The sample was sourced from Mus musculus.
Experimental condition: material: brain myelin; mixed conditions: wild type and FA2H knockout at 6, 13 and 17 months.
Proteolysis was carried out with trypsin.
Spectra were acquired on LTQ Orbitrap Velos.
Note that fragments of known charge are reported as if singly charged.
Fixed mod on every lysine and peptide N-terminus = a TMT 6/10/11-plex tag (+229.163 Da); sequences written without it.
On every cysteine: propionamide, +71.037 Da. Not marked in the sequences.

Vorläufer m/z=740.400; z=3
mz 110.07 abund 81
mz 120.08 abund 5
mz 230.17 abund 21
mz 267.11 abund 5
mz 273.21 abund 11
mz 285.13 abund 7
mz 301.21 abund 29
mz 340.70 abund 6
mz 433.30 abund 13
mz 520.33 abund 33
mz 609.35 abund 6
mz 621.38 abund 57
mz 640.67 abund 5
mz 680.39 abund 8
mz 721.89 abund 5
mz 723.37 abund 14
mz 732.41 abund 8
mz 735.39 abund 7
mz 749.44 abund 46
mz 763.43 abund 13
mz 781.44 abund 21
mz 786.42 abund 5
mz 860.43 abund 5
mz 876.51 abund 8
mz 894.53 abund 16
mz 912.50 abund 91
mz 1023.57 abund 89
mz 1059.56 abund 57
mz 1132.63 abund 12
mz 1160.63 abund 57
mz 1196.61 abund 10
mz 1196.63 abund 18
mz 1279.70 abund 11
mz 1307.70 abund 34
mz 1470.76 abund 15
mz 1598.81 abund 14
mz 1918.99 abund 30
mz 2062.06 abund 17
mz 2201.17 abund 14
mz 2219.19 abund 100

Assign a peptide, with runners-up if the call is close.
#1 APPNATLEHFYQTSGK (confident, 99%)

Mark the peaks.
110.07 → Imm-H
120.08 → Imm-F
230.17 → tag ion
267.11 → int. EH
273.21 → a1
285.13 → int. HF
301.21 → b1
433.30 → y2
520.33 → y3
609.35 → b4
621.38 → y4
680.39 → b5
732.41 → y5-NH3
749.44 → y5
763.43 → b6-H2O
781.44 → b6
876.51 → b7-H2O
894.53 → b7
912.50 → y6
1023.57 → b8
1059.56 → y7
1132.63 → a9
1160.63 → b9
1196.63 → y8
1279.70 → a10
1307.70 → b10
1470.76 → b11
1598.81 → b12
1918.99 → y15
2219.19 → prec

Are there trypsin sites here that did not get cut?
None were missed.

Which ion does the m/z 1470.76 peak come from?
m/z 1470.76 is b11: the first 11 residues (APPNATLEHFY), charge 1+.

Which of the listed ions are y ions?
y2, y3, y4, y5, y6, y7, y8 and y15.